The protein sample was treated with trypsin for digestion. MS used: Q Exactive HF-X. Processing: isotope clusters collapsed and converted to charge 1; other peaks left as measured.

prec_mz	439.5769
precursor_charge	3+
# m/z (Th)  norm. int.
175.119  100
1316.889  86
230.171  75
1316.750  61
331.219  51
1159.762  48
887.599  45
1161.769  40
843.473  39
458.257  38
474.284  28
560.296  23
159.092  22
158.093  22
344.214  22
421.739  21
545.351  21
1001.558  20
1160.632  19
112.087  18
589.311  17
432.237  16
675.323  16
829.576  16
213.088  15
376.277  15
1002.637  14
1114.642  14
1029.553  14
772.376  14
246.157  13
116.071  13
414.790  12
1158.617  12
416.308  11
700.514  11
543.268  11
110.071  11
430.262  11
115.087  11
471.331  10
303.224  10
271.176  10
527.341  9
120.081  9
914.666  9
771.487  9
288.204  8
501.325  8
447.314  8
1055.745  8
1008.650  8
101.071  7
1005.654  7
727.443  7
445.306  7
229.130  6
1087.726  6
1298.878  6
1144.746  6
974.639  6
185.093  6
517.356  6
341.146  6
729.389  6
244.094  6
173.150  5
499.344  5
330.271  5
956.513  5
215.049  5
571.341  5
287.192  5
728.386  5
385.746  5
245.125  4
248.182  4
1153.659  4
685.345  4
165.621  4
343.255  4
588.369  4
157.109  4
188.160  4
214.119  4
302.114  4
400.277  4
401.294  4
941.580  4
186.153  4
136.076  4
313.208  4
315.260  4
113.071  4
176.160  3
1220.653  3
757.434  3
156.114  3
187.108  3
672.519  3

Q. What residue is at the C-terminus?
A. Arginine (R)

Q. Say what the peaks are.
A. imm(Q) at 101.07 | imm(R-17) at 112.09 | y1-18 at 157.11 | y1-17 at 158.09 | imm(W) at 159.09 | y1 at 175.12 | y2-17 at 229.13 | whole tag at 230.17 | y2 at 246.16 | a1 at 303.22 | b1 at 331.22 | int PDQ at 341.15 | a2 at 416.31 | y3 at 432.24 | a3 at 517.36 | b3-18 at 527.34 | y4-17 at 543.27 | b3 at 545.35 | y4 at 560.30 | y5 at 675.32 | b5 at 757.43 | y6 at 772.38

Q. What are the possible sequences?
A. (tmt)-TLTPDQWAR (confidence 0.99)